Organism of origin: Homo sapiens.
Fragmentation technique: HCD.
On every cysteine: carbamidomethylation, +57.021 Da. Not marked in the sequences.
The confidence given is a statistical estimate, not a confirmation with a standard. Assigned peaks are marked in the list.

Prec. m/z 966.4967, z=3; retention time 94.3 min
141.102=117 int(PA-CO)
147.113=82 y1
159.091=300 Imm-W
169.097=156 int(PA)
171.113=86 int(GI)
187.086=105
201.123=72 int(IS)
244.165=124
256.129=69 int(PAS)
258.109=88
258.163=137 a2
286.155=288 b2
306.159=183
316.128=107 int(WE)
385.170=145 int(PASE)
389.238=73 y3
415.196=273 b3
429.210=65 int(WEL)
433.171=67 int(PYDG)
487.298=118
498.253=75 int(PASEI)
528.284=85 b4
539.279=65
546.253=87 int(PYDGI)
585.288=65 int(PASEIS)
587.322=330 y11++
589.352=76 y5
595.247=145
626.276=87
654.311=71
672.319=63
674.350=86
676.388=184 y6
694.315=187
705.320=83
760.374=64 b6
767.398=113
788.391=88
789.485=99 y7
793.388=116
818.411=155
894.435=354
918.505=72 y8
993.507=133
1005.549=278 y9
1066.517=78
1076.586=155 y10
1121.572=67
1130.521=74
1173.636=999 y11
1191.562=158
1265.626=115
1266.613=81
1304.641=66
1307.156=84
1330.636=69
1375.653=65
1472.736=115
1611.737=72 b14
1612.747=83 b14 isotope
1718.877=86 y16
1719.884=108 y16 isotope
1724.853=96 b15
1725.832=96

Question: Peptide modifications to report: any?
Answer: No modification to report.

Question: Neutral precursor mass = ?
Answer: Take the m/z, subtract 1.00728, multiply what remains by 3, and you get 2896.468 Da.

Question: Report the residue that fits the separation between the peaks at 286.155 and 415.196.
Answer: Gap 129.041: glutamate (E), residue mass 129.043.

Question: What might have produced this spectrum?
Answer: VWELMTFGSKPYDGIPASEISSILEK
Posterior probability: 99%

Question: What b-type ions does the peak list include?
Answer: b2, b3, b4, b6, b14 and b15.

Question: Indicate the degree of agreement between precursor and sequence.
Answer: Compared with the calculated m/z (966.4929), the error amounts to +3.9 ppm.

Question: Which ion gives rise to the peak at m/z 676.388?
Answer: The ion at m/z 676.388 is y6, corresponding to the last 6 residues (SSILEK), charge 1+.

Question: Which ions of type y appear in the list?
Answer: y1, y3, y5, y6, y7, y8, y9, y10, y11 and y16.